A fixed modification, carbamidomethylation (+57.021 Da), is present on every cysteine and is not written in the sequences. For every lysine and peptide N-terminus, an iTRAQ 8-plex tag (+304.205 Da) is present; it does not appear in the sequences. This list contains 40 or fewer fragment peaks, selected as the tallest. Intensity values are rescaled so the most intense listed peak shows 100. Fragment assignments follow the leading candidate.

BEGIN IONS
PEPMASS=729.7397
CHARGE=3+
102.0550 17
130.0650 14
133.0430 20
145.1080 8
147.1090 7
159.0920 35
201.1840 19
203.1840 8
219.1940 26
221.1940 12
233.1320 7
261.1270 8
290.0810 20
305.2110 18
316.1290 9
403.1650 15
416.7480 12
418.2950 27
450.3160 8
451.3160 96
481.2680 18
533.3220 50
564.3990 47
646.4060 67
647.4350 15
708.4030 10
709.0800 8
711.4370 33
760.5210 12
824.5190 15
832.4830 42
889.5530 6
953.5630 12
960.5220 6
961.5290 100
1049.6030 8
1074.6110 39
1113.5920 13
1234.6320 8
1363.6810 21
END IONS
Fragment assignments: 102.0550 immonium E; 133.0430 immonium C(cam); 159.0920 immonium W; 233.1320 int LM[Oxidation]-28; 261.1270 int LM[Oxidation]; 290.0810 int CE; 305.2110 intact tag; 316.1290 int WE; 403.1650 int EIC; 418.2950 b1; 451.3160 y1; 533.3220 b2; 564.3990 y2; 646.4060 b3; 647.4350 y3-64; 708.4030 p-64^3; 711.4370 y3; 760.5210 y4-64; 824.5190 y4; 832.4830 b4; 953.5630 y5; 961.5290 b5; 1074.6110 b6; 1113.5920 y6; 1234.6320 b7; 1363.6810 b8
Possible identities:
1) IDIWEICELM[Oxidation]IK, 99%
PTMs: oxidation on M10
Molecular formula: C85[13C]14H163N21[15N]2O27S2
Monoisotopic mass: 2186.1941 Da
Error: +1.5 ppm
Cleavages seen: 11 of 11
From protein: ATP-dependent clp protease ATP-binding subunit (clpC, A0A6B9XNB8)
Position in protein: 755-766
Precursor neutral mass: 2186.197 Da
Order taken from the database: none

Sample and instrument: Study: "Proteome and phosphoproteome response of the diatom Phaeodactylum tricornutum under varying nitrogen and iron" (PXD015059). The sample analysed here came from Phaeodactylum tricornutum. The sample: material: cells. Enzymatic digestion was performed using trypsin. The instrument in this experiment was LTQ Orbitrap Velos.